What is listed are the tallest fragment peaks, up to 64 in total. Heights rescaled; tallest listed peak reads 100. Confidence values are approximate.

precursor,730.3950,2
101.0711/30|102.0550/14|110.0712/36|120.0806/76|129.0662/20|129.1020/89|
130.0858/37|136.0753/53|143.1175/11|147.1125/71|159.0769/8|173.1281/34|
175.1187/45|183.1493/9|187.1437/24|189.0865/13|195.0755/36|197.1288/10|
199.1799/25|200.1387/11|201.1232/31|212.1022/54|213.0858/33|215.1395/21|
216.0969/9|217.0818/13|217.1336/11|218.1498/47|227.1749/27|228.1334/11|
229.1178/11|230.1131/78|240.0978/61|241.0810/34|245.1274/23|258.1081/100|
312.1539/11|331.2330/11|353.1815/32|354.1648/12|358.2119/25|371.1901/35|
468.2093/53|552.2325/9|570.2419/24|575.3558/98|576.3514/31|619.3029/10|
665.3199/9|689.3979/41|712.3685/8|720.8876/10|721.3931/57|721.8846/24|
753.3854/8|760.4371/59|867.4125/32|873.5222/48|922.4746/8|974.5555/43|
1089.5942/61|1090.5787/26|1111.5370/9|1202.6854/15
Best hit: QELN[Deamidated]TLANPFLAK 0.99
Mass error: +2.5 ppm; Explained intensity: 76%; Bonds covered: 10 of 12; Protein: Alpha-hemoglobin-stabilizing protein (AHSP, Q9NZD4); Residues: 72-84; Observed mass: 1458.775 Da
Annotated peaks:
| m/z | ion |
|---|---|
| 258.11 | b2 |
| 575.36 | y5 |
| 129.10 | y1-H2O |
| 230.11 | a2 |
| 120.08 | immonium F |
| 147.11 | y1 |
| 240.10 | b2-H2O |
| 1089.59 | y10 |
| 760.44 | y7 |
| 721.39 | prec-H2O²⁺ |
| 212.10 | int(NP) |
| 468.21 | b4-H2O |
| 873.52 | y8 |
| 218.15 | y2 |
| 974.56 | y9 |
| 689.40 | y6 |
| 130.09 | y1-NH3 |
| 371.19 | b3 |
| 241.08 | b2-NH3 |
| 353.18 | b3-H2O |
| 867.41 | b8-H2O |
| 201.12 | y2-NH3 |
| 101.07 | a1 |
| 358.21 | int(PFL) |
| 570.24 | b5-NH3 |
| 721.88 | prec-NH3²⁺ |
| 187.14 | int(TL-CO) |
| 245.13 | int(PF) |
| 215.14 | int(TL) |
| 1202.69 | y11 |
| 102.06 | immonium E |
| 217.08 | int(N[Deamidated]T) |
| 189.09 | int(N[Deamidated]T-CO) |
| 354.16 | b3-NH3 |
| 217.13 | int(PF-CO) |
| 331.23 | y3 |
| 200.14 | y2-H2O |
| 229.12 | int(LN[Deamidated]) |
| 197.13 | int(TL-H2O) |
| 1111.54 | b10-H2O |
| 753.39 | b7-H2O |

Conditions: Sample: Homo sapiens. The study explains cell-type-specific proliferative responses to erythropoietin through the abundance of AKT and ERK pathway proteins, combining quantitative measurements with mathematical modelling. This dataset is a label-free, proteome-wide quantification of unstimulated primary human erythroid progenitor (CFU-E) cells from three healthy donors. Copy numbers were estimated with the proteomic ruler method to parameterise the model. Sample conditions: strain: primary erythroid progenitor (CFU-E) cells; material: whole cell lysate; clinical group: healthy donor; treatment: unstimulated, growth factor deprived; method: label-free LC-MS/MS, Q Exactive. Protease for the digest: trypsin. These are HCD spectra.